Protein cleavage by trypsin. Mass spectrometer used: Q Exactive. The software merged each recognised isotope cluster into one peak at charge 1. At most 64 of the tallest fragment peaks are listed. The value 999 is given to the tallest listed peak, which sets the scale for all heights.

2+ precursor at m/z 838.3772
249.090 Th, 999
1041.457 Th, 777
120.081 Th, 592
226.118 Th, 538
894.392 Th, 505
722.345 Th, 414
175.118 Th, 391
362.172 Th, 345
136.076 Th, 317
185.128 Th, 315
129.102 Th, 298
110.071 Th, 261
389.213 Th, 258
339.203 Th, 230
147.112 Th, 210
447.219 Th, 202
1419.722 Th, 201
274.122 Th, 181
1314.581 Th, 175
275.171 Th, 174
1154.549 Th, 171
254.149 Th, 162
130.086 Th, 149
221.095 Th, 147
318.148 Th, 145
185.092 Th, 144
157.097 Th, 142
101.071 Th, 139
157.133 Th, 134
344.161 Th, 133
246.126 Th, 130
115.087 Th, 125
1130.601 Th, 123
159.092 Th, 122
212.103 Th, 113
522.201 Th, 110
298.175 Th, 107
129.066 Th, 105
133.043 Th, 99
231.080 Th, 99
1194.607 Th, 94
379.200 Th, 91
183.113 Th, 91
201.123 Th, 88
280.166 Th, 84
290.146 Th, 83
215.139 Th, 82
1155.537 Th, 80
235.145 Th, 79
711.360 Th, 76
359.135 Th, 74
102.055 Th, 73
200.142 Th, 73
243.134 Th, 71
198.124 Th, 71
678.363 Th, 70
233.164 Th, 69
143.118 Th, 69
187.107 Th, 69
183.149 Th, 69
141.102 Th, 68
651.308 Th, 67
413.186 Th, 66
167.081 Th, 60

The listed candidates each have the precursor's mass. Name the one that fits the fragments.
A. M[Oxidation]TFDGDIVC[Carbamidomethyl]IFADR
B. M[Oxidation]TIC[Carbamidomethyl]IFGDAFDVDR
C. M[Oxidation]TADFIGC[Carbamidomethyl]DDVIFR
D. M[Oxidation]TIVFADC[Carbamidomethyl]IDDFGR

The answer is B, M[Oxidation]TIC[Carbamidomethyl]IFGDAFDVDR. Matches among the b and y ions: 3 for A, 12 for B, 2 for C and 5 for D.

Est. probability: 0.99
Labelled peaks: 175.118: y1, 290.146: y2, 389.213: y3, 651.308: y5, 722.345: y6, 894.392: y8, 1041.457: y9, 1154.549: y10, 1314.581: y11, 249.090: b2, 362.172: b3, 522.201: b4, 185.092: b2-CH4SO, 231.080: b2-H2O, 298.175: b3-CH4SO, 344.161: b3-H2O, 221.095: a2, 215.139: internal TI, 246.126: internal IC[Carbamidomethyl]-CO, 274.122: internal IC[Carbamidomethyl], 120.081: imm F, 133.043: imm C(cam)